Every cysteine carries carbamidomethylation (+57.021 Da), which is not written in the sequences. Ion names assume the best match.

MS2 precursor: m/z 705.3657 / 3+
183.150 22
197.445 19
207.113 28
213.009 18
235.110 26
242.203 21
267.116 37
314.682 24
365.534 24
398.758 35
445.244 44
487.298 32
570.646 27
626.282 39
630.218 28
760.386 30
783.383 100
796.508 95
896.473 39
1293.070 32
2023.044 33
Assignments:
487.298 → y4+
796.508 → y7+
398.758 → y7++
235.110 → b2+
626.282 → b5+
207.113 → a2+
Ranking:
  SFVEYVVYTDDPLVAQLR | low, 60%
Observed mass: 2113.075 Da

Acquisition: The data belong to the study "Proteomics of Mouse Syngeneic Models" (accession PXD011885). The sample was taken from Mus musculus. Experimental condition: strain: RENCA; tumor type: renal cancer; extract: membrane-enriched fraction. Proteins were proteolysed with trypsin. How were the spectra acquired? On Q Exactive, using HCD.